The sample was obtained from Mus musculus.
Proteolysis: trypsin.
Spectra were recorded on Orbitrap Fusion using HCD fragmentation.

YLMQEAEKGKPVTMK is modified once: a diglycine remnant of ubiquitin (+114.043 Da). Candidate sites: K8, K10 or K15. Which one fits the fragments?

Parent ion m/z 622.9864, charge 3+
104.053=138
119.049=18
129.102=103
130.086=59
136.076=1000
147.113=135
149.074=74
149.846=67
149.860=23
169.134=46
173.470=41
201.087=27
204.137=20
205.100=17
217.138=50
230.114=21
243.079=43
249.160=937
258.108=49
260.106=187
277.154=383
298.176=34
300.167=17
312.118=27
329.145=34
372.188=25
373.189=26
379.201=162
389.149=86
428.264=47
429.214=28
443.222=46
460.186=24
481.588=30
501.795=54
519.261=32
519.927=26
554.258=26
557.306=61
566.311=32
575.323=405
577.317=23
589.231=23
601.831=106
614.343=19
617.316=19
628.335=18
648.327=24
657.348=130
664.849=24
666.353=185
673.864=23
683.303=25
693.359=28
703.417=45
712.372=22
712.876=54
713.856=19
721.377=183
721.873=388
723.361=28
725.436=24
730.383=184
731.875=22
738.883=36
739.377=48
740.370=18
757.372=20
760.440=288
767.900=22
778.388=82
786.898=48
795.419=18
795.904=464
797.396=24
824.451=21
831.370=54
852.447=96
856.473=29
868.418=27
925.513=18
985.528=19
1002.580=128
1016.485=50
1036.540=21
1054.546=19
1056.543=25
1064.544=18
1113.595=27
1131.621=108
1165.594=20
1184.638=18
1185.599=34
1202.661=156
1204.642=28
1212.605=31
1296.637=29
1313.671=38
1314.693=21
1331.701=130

What is seen for b8^2 at 554.258, y6 at 703.417 and y7 at 760.440 fits K8 and does not fit K10. When tested against y3 at 379.201, y5 at 575.323 and y7 at 760.440, the placement at K8 holds and the placement at K15 does not. The site is K8, that is, YLMQEAEK(+114.04)GKPVTMK.

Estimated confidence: 99%
Interpreted peaks: 136.076 immonium Y | 249.160 a2 | 795.904 y13^2 | 575.323 y5 | 721.873 y12-NH3^2 | 277.154 b2 | 760.440 y7 | 260.106 internal MQ | 666.353 y11^2 | 730.383 y12^2 | 721.377 y12-H2O^2 | 379.201 y3 | 1202.661 y10 | 104.053 immonium M | 147.113 y1 | 657.348 y11-H2O^2 | 1331.701 y11 | 1002.580 y8 | 1131.621 y9 | 601.831 y10^2 | 129.102 y1-H2O | 852.447 y14^2 | 389.149 internal MQE | 557.306 internal EK(+114.04)GK | 130.086 y1-NH3 | 501.795 y8^2 | 258.108 internal QE | 786.898 b13-NH3^2 | 428.264 internal K(+114.04)GK | 443.222 internal AEK(+114.04) | 703.417 y6 | 329.145 internal QEA | 298.176 internal PVT | 566.311 y9^2 | 429.214 internal PVTM | 201.087 internal EA | 373.189 internal LMQ | 554.258 b8^2 | 372.188 internal EK(+114.04) | 460.186 internal MQEA | 230.114 internal QE-CO | 617.316 precursor-NH3^3 | 1184.638 y10-H2O | 300.167 internal K(+114.04)G